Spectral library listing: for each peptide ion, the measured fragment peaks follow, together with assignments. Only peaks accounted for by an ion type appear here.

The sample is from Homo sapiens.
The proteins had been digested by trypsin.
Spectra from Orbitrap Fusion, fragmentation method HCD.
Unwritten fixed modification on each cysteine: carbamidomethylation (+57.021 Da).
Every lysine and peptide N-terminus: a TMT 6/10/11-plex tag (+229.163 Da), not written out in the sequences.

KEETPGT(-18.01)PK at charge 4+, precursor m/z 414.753
> 230.170 36 (tag ion)
> 237.167 8 (y2^2+)
> 358.737 13 (b2^2+)
> 376.275 100 (y1)
> 423.258 38 (b3^2+)
> 464.776 7 (b4-18^2+)
> 473.783 32 (b4^2+)
> 550.820 13 (b6^2+)
> 613.385 9 (y4)
Assignment confidence: high, 85%